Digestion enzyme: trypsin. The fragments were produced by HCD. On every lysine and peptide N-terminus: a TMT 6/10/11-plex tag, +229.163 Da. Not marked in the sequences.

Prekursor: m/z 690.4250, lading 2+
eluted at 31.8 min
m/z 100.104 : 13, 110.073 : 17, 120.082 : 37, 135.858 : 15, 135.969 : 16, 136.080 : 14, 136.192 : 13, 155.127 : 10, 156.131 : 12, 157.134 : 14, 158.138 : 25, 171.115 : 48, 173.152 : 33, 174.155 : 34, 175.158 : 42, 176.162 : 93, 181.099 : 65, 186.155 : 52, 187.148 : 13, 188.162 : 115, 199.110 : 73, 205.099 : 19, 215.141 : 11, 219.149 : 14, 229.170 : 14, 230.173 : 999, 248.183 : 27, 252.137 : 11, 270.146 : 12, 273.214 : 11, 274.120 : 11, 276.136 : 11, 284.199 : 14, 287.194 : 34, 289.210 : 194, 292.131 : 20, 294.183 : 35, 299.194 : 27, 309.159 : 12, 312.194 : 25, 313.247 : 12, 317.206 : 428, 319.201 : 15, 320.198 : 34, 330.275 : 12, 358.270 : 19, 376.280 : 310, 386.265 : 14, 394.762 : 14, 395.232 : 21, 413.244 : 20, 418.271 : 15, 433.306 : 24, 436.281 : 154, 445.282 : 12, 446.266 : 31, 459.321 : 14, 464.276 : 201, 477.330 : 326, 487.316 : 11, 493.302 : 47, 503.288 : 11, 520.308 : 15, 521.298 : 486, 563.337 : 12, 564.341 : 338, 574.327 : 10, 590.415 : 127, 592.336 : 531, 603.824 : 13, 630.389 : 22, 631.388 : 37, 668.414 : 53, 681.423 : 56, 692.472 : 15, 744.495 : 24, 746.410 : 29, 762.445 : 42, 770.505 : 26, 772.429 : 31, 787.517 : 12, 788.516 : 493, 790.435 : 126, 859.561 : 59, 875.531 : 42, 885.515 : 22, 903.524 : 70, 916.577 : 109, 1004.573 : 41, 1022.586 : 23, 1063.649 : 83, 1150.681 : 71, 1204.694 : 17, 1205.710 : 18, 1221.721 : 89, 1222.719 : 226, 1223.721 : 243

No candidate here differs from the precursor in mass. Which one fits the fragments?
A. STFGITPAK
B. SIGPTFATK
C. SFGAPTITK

Option C, SFGAPTITK.

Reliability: 99%
Assignments:
mz,ion
376.280,y_1
477.330,y_2
590.415,y_3
788.516,y_5
394.762,y_5^2
859.561,y_6
916.577,y_7
1063.649,y_8
317.206,b_1
464.276,b_2
521.298,b_3
592.336,b_4
790.435,b_6
903.524,b_7
1004.573,b_8
358.270,y_1-18
459.321,y_2-18
770.505,y_5-18
446.266,b_2-18
503.288,b_3-18
574.327,b_4-18
772.429,b_6-18
885.515,b_7-18
289.210,a_1
436.281,a_2
493.302,a_3
564.341,a_4
762.445,a_6
875.531,a_7
681.423,precursor-18^2
171.115,internal-PT-28
181.099,internal-PT-18
187.148,internal-TI-28
199.110,internal-PT
205.099,internal-FG
215.141,internal-TI
252.137,internal-APT-18
270.146,internal-APT
276.136,internal-FGA
294.183,internal-PTI-18
312.194,internal-PTI
413.244,internal-PTIT
120.082,F immonium
230.173,intact tag